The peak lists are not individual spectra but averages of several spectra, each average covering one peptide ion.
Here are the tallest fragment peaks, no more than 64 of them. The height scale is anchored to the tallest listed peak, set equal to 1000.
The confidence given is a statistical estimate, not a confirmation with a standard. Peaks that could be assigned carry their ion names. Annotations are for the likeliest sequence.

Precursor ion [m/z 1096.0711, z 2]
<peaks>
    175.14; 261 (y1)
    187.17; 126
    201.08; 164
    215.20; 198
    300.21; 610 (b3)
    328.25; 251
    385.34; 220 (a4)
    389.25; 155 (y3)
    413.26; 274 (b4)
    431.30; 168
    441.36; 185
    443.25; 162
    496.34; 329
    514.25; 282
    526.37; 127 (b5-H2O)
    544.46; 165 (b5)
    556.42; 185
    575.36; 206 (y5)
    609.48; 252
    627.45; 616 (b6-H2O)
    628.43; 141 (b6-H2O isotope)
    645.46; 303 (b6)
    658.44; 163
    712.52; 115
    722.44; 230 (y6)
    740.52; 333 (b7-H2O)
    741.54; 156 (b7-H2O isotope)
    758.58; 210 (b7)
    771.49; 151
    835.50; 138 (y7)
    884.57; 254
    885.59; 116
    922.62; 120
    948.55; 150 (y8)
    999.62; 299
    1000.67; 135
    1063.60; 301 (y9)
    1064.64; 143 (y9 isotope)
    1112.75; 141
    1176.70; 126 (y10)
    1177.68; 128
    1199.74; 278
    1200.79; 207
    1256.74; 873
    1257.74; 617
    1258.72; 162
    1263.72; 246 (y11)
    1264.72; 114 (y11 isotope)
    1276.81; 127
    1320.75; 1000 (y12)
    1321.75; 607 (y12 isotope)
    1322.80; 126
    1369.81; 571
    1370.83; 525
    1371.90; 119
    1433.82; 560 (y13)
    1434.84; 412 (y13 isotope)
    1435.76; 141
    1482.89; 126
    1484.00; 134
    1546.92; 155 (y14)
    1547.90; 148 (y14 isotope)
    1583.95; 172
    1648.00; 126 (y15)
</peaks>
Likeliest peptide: LADIMTILGSIDIIM[Oxidation]GEVDR
Est. probability: 0.99
PTMs: oxidation on M15
Formula: C94H163N23O32S2
Theoretical neutral mass: 2190.1276 Da
Share of listed intensity explained: 50%
Bonds covered: 15 of 19
Protein: NAD(P)H-quinone oxidoreductase subunit H, chloroplastic (ndhH, P25709)
Organism: Zea mays

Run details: The sample originates from Zea mays. Fragmentation by HCD. MS2 resolution: low (0.5 m/z tolerance).